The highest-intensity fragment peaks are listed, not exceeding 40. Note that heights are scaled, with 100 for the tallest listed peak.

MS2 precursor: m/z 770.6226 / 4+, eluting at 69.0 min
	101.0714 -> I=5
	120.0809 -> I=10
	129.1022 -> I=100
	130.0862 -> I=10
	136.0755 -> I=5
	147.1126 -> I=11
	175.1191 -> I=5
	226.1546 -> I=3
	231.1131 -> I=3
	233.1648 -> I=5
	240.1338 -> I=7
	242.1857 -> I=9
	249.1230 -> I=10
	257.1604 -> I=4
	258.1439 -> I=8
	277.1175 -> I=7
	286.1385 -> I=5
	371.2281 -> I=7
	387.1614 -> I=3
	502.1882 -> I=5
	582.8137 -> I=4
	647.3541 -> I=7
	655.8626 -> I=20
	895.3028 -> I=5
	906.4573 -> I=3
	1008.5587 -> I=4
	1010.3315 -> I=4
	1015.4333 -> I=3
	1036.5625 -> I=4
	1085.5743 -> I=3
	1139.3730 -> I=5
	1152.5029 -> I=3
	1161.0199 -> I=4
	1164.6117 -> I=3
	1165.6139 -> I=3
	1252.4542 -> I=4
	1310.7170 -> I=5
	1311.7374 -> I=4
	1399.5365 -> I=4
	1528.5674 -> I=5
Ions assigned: 101.0714 = immonium Q | 120.0809 = immonium F | 129.1022 = y1-H2O | 130.0862 = y1-NH3 | 136.0755 = immonium Y | 147.1126 = y1 | 242.1857 = b2 | 257.1604 = y2-H2O | 258.1439 = y2-NH3 | 371.2281 = b3 | 387.1614 = int DDR | 502.1882 = int DDDR | 647.3541 = y11-NH3++ | 655.8626 = y11++ | 906.4573 = y15++ | 1085.5743 = y9 | 1152.5029 = b18-NH3++ | 1161.0199 = b18++ | 1310.7170 = y11
Likeliest peptide: LKEFLEDYDDDRDDPKYYRGSALQK
Chance of being right: 90%
Formula: C136H203N35O47 | Error: +1.4 ppm | Intensity explained: 70% | Bond coverage: 7 of 24 | Source protein: RNA-binding protein 25 (RBM25, P49756) | Organism: Homo sapiens | Precursor neutral mass: 3078.461 Da

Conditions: The sample analysed here came from Homo sapiens. Recorded for this sample: material: peripheral blood mononuclear cells; treatment: untreated control; extract: nuclear proteins; method: Q Exactive LC-MS/MS. Enzyme used for proteolysis: trypsin. Note that fragmentation was by HCD.